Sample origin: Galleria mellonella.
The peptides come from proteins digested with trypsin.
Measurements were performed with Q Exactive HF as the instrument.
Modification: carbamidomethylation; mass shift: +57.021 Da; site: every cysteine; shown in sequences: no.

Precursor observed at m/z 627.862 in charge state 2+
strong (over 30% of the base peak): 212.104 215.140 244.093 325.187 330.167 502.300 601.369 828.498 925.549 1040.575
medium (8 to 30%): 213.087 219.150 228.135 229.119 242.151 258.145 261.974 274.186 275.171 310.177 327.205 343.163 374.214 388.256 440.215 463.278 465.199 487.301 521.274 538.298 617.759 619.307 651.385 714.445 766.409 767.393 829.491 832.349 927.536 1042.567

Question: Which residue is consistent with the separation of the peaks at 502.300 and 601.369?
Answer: The two peaks differ by 99.069; this matches valine (V), residue mass 99.068.

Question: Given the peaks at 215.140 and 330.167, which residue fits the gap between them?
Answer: Measured gap 115.027 versus residue mass 115.027: a match to aspartate (D).

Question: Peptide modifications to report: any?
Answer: No modification to report.

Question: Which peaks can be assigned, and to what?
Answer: 275.171 [y2 +QK]; 388.256 [y3 +I]; 502.300 [y4 +N]; 601.369 [y5 +V]; 828.498 [y7 +NL]; 925.549 [y8 +P]; 463.278 [y8 2+]; 1040.575 [y9 +D]; 215.140 [b2 +TL]; 330.167 [b3 +D]; 258.145 [y2-NH3]; 212.104 [int. PN]; 213.087 [int. DP]; 228.135 [int. NL]; 229.119 [int. LD]; 242.151 [int. IQ]; 325.187 [int. PNL]; 327.205 [int. NLV]; 440.215 [int. LDPN]; 538.298 [int. PNLVN]; 651.385 [int. PNLVNI]

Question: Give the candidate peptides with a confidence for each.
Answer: TLDPNLVNIQK (fairly high)